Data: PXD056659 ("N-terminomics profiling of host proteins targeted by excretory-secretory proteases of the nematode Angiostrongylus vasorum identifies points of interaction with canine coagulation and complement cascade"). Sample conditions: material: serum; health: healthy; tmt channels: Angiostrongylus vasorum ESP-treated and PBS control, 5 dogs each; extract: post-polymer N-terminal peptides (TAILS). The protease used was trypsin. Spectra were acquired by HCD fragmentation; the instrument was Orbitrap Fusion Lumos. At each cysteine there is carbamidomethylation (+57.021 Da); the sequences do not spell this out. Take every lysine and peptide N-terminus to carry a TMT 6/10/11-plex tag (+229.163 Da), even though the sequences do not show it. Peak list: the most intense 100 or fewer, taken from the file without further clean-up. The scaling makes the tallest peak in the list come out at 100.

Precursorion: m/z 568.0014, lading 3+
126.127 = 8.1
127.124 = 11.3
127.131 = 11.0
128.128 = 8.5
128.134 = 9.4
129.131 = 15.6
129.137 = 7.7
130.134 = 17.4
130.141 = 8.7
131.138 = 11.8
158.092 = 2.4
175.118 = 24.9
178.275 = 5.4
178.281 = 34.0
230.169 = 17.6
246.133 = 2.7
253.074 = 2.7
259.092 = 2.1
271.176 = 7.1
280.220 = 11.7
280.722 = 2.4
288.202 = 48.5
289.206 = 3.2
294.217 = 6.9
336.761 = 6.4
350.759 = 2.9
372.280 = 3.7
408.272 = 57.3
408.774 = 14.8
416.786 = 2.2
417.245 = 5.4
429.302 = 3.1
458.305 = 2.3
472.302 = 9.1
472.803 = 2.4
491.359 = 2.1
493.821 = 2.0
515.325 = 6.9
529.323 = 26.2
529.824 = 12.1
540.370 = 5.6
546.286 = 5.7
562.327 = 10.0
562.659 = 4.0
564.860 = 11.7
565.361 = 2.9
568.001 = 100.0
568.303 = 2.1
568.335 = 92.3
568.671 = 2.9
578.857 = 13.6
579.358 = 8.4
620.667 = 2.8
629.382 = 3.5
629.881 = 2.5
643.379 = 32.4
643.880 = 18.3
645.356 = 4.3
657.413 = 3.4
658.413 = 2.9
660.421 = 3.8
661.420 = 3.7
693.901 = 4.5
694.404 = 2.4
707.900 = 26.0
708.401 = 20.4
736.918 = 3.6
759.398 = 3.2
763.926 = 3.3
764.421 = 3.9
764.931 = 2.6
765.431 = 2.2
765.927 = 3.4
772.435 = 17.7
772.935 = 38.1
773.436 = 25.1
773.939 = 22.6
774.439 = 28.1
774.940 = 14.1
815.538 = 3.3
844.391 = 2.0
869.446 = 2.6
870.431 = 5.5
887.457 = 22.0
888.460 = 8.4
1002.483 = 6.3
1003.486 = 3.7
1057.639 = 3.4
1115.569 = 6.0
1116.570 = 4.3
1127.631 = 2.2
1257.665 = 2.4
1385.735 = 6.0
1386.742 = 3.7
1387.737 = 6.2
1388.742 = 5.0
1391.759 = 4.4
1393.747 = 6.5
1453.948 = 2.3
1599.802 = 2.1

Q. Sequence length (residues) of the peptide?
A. Its length is 10 residues.

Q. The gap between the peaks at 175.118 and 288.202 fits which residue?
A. The gap amounts to 113.084; the matching residue is leucine or isoleucine (L/I) at residue mass 113.084.

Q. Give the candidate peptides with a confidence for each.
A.
* KIDQNVEELR (0.99)

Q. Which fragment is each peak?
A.
175.118: y1
288.202: y2
417.245: y3
546.286: y4
645.356: y5
759.398: y6
887.457: y7
1002.483: y8
1115.569: y9
294.217: b1^2
350.759: b2^2
815.538: b3
408.272: b3^2
472.302: b4^2
1057.639: b5
529.323: b5^2
578.857: b6^2
643.379: b7^2
707.900: b8^2
158.092: y1-NH3
271.176: y2-NH3
869.446: y7-H2O
870.431: y7-NH3
562.327: precursor-NH3^3
568.001: precursor^3
259.092: internal EE
230.169: tag ion
126.127: reporter ion
127.124: reporter ion
127.131: reporter ion
128.128: reporter ion
128.134: reporter ion
129.131: reporter ion
129.137: reporter ion
130.134: reporter ion
130.141: reporter ion
131.138: reporter ion
289.206: y2 M+1
408.774: b3^2 M+1
472.803: b4^2 M+1
529.824: b5^2 M+1
562.659: precursor-NH3^3 M+1
568.335: precursor^3 M+1
568.671: precursor^3 M+2
579.358: b6^2 M+1
643.880: b7^2 M+1
708.401: b8^2 M+1
888.460: y7 M+1
1003.486: y8 M+1
1116.570: y9 M+1

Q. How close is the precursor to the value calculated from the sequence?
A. m/z calculated: 568.0015. Resulting error: -0.2 ppm.

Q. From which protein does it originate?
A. Apolipoprotein A-IV (APOA4, E2RE76, Canis lupus), residues 205 to 214.